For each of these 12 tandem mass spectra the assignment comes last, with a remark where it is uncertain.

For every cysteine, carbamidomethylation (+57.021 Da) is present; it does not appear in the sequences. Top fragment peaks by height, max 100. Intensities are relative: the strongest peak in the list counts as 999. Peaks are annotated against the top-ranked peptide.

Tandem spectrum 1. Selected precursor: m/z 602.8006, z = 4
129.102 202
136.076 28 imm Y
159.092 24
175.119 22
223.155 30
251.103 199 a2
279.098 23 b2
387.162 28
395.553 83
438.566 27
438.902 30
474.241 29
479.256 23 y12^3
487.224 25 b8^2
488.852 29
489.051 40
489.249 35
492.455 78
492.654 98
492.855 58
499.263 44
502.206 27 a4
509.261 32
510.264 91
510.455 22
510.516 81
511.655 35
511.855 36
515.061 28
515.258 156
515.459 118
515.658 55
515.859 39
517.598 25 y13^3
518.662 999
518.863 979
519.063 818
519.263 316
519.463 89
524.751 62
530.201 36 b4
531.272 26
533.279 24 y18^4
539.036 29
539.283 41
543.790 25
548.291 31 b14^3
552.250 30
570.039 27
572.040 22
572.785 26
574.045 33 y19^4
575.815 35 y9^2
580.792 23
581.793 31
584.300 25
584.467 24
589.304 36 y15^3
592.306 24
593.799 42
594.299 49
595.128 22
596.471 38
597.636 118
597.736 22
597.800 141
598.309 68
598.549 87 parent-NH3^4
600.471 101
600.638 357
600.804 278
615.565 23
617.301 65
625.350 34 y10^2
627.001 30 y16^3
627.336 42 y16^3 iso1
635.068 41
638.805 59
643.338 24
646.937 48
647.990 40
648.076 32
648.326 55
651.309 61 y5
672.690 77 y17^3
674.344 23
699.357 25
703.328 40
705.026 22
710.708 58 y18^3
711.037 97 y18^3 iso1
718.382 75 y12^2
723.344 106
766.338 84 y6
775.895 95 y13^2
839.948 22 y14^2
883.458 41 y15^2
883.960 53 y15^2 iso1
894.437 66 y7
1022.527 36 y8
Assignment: DYNHISKDGEVKKKDFEREA
Assignment confidence: very high
Modified residues: none
Matched intensity: 18%
Neutral mass: 2407.173 Da

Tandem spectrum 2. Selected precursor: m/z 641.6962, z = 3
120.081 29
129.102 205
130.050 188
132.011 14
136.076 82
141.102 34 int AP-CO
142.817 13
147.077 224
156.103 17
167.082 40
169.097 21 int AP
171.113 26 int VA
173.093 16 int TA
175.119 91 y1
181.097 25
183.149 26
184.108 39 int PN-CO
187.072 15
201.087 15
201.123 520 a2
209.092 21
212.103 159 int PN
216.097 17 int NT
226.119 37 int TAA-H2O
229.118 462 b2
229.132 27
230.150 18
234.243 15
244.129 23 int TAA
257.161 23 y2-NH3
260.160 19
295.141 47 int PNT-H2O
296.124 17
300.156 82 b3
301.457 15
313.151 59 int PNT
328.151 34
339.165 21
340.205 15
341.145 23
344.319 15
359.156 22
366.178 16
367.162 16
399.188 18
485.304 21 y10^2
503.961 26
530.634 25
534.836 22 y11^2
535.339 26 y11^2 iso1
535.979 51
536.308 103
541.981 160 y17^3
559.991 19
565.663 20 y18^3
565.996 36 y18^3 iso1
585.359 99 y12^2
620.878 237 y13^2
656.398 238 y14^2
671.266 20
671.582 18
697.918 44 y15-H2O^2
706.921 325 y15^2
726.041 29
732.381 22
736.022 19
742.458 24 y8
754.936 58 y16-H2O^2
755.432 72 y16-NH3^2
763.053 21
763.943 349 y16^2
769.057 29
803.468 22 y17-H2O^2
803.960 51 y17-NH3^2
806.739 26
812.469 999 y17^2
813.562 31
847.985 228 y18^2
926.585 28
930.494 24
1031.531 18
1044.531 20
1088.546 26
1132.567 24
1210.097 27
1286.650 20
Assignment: DLAPNTAATVARAAVGAVVR
Assignment confidence: very high
Modified residues: none
Matched intensity: 72%
Neutral mass: 1922.067 Da

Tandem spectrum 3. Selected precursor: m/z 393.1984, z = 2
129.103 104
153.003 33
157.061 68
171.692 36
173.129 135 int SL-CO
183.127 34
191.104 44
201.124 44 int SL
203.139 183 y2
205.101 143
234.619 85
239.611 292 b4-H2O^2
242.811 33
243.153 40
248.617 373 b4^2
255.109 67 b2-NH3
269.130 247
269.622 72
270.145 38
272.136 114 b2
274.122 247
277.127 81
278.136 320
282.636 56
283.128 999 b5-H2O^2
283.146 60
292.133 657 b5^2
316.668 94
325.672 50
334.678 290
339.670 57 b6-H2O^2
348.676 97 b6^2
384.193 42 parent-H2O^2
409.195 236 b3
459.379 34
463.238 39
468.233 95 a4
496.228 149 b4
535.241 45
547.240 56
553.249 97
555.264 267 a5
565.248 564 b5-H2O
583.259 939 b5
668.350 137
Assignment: DRHSSLA
Assignment confidence: very high
Modified residues: none
Matched intensity: 67%
Neutral mass: 784.382 Da

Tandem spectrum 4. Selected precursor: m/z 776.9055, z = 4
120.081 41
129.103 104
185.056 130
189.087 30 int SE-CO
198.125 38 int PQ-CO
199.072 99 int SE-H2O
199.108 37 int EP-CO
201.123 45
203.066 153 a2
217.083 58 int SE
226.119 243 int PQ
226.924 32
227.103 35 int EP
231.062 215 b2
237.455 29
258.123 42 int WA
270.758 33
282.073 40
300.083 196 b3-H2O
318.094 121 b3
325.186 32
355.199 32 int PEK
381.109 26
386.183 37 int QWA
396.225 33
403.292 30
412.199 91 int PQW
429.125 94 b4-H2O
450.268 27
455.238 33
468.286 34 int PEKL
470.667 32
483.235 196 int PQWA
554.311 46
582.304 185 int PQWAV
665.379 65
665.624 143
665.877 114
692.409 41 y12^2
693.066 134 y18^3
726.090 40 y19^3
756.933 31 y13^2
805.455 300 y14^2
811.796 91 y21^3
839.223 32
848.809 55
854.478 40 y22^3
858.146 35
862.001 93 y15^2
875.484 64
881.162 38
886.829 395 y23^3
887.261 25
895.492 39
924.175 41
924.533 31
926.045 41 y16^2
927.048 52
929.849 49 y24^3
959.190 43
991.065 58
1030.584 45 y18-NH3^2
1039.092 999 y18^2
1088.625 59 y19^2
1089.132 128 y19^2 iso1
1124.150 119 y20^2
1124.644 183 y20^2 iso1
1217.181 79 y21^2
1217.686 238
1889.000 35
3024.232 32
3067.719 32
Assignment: DDSEPQWAVPEKLPEIIPRIAREKSNS
Assignment confidence: very high
Modified residues: none
Matched intensity: 72%
Neutral mass: 3103.593 Da

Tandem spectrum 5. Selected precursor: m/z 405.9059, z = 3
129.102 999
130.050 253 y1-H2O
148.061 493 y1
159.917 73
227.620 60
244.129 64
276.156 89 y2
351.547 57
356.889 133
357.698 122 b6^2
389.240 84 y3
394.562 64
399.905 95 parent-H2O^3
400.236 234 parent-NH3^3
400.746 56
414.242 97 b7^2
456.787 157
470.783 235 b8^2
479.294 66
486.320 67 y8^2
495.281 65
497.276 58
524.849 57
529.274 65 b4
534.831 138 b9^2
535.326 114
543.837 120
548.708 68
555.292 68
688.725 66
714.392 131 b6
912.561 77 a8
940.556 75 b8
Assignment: DERKGKLLKE
Assignment confidence: very high
Modified residues: none
Matched intensity: 49%
Neutral mass: 1214.696 Da

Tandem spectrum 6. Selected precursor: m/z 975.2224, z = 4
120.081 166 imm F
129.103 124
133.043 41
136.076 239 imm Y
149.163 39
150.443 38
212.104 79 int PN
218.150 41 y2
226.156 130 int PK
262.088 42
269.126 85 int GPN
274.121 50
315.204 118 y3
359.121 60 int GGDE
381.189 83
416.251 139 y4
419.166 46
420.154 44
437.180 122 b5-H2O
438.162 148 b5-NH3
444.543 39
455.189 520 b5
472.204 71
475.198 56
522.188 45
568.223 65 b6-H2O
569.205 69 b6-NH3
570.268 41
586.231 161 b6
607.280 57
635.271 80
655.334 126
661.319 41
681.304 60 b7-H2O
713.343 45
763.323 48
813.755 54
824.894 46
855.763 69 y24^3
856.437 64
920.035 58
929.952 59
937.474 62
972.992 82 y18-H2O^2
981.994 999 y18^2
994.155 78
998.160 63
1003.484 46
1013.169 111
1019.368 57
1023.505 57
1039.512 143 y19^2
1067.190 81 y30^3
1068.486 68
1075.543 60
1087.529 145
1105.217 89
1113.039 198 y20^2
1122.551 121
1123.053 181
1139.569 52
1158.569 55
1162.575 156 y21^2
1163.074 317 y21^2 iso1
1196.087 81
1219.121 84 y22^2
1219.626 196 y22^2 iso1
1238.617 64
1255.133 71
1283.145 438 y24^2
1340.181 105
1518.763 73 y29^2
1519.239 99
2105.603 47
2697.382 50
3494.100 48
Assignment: (+42.01)-SGPNGMLYGGDEIGALVFDPGHHSLRVGYAQEDTPKA
Assignment confidence: high
Modified residues: acetylation on the N-terminus
Matched intensity: 61%
Neutral mass: 3896.860 Da

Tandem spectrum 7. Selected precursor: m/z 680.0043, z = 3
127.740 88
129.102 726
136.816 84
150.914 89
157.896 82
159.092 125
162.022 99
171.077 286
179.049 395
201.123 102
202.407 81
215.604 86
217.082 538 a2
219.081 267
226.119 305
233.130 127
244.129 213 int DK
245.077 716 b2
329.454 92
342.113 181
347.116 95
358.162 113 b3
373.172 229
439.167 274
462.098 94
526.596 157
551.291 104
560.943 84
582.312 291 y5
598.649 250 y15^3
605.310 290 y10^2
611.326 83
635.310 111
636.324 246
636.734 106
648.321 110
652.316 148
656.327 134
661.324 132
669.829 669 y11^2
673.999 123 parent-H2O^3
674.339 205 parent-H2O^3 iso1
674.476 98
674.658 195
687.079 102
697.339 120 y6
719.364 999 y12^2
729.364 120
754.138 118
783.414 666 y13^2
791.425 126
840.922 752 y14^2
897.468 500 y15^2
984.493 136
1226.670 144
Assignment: DELDKVELQRDDQHARA
Assignment confidence: very high
Modified residues: none
Matched intensity: 50%
Neutral mass: 2036.991 Da

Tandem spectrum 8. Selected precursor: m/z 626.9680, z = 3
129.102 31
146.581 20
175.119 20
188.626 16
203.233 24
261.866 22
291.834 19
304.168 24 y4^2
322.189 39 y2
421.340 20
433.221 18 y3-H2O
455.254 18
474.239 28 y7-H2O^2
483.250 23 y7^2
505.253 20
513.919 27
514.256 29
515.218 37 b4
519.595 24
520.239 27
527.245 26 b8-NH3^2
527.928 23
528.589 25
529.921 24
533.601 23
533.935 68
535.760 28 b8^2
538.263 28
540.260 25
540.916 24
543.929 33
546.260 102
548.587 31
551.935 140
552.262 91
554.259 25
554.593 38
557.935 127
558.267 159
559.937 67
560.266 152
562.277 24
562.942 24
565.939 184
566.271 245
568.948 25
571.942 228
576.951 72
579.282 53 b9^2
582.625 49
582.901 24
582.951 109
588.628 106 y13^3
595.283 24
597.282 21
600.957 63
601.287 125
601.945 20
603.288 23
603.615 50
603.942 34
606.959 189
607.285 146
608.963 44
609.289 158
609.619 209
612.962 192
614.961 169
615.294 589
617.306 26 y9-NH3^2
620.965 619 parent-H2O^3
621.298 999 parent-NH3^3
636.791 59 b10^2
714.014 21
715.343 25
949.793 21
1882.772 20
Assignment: DRNENRERSDRERF
Assignment confidence: high
Modified residues: none
Matched intensity: 31%
Neutral mass: 1877.882 Da

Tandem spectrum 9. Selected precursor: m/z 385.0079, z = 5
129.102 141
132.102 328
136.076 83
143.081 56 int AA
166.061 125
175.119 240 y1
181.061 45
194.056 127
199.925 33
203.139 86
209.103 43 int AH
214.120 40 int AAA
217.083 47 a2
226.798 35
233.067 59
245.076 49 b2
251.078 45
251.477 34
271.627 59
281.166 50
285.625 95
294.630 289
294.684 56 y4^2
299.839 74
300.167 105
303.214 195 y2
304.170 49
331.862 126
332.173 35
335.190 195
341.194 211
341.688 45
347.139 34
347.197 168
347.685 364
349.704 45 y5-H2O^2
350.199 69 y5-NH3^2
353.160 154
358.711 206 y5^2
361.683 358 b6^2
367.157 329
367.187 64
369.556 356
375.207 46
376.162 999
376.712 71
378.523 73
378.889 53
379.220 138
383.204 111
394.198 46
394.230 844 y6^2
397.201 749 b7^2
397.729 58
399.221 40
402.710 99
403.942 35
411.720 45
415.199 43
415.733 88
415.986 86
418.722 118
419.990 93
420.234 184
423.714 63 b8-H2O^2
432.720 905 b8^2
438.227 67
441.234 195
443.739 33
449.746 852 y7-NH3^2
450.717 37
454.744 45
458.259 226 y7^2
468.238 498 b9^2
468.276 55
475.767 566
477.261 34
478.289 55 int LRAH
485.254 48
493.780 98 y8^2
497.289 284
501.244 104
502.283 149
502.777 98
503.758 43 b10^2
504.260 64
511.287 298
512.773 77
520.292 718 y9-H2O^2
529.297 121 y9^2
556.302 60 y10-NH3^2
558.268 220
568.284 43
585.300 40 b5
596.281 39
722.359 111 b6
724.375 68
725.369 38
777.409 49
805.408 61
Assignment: DELRAHAAAAQAQREKR
Assignment confidence: very high
Modified residues: none
Matched intensity: 43%
Neutral mass: 1920.003 Da

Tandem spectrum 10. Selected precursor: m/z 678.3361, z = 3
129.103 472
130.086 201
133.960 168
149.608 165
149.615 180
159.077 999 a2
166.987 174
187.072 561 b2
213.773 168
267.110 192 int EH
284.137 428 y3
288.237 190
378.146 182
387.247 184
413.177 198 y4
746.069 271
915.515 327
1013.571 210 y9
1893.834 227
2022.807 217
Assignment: DATTSGNLEMVKFLIEHGA
Assignment confidence: low
Neutral mass: 2031.986 Da

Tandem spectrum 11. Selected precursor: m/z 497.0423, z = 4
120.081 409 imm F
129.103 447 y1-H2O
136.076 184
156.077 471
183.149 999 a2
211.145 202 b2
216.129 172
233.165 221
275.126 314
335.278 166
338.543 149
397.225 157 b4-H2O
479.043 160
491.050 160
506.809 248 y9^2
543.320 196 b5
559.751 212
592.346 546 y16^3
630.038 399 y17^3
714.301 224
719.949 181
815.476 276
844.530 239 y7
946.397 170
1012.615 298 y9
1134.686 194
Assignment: PLFGKSQKSPAELVRSLK
Assignment confidence: high
Modified residues: none
Matched intensity: 56%
Neutral mass: 1984.140 Da

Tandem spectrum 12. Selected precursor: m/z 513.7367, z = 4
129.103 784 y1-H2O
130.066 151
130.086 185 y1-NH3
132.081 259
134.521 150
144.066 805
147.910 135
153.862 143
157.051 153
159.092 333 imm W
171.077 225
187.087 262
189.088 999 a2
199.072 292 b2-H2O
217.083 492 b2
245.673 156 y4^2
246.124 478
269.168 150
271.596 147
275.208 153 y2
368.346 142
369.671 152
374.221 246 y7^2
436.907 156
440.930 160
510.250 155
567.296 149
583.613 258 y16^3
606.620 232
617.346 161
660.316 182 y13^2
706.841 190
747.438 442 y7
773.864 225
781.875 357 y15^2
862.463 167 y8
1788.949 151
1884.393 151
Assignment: DTSWDKDGGNNDGAESKKK
Assignment confidence: high
Modified residues: none
Matched intensity: 50%
Neutral mass: 2050.918 Da

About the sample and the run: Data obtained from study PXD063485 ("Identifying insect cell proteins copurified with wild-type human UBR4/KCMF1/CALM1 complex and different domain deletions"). Taxon: Trichoplusia ni. Human UBR4/KCMF1/CALM1 E4 ubiquitin ligase complexes (wild type and deletions of the KCMF1 ZZ-DZB domain, the UBR4 BS2 domain or the UBR4 UBL domain) were purified from insect cells. LC-MS identified insect proteins that copurify with the complexes, looking for proteins lost on domain deletion. Digests with three proteases were used to map the native N-termini of the copurified proteins. Each run is a combined search result covering several complex variants. Recorded for this sample: strain: High Five cells; material: purified recombinant human UBR4/KCMF1/CALM1 complex with copurified insect proteins; extract: HisTrap affinity and size-exclusion purification. Protein cleavage by Asp-N. Fragmentation by HCD; spectra measured on Orbitrap Exploris 480.